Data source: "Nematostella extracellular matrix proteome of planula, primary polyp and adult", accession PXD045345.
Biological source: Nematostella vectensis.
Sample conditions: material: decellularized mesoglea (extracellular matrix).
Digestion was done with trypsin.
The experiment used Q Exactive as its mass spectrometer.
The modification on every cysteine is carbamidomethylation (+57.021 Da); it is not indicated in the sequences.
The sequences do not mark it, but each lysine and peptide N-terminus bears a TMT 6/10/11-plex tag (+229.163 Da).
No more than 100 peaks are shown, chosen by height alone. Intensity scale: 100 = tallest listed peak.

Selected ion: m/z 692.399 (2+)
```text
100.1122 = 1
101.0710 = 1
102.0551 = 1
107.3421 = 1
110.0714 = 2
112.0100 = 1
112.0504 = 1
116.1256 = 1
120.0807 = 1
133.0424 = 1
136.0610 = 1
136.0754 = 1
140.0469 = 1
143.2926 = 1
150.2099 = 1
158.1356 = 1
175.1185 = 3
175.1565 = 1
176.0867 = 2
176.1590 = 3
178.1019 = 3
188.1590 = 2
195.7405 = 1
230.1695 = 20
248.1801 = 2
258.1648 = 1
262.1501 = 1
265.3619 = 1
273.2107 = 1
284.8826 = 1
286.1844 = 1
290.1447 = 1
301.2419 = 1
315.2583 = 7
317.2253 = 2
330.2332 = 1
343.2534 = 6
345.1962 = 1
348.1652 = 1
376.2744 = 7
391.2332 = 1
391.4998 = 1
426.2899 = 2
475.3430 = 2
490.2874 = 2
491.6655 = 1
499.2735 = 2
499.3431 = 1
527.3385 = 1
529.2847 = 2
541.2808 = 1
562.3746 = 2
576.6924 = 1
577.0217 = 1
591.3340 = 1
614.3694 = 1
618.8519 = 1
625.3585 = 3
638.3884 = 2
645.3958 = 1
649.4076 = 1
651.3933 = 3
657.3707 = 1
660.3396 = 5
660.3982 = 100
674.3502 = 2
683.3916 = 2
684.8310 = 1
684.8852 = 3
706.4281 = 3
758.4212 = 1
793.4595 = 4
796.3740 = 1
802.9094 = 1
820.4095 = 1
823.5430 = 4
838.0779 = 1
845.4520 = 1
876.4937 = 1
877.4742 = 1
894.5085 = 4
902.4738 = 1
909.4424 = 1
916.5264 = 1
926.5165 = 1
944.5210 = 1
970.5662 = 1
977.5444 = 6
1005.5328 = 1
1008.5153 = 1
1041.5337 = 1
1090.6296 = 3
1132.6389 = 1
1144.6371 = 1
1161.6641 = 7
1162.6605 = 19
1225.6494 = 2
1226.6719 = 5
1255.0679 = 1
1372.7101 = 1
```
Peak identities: 376.2744 y1, 475.3430 y2, 562.3746 y3, 649.4076 y4, 706.4281 y5, 793.4595 y6, 894.5085 y7, 1041.5337 y8, 343.2534 b1, 490.2874 b2, 591.3340 b3, 1008.5153 b8, 876.4937 y7-H2O, 877.4742 y7-NH3, 977.5444 y8-CH4SO, 426.2899 b2-CH4SO, 527.3385 b3-CH4SO, 614.3694 b4-CH4SO, 758.4212 b6-CH4SO, 845.4520 b7-CH4SO, 944.5210 b8-CH4SO, 315.2583 a1, 660.3982 precursor-CH4SO²⁺, 683.3916 precursor-H2O²⁺, 230.1695 cleaved tag
Proposed sequence: LM[+15.9949]TSGSSVK [probable, 90%]
Modifications: oxidation on M2
Molecular formula: C53[13C]8H108N12[15N]2O19S
Theoretical neutral mass: 1382.7845 Da
Bond coverage: 8 of 8
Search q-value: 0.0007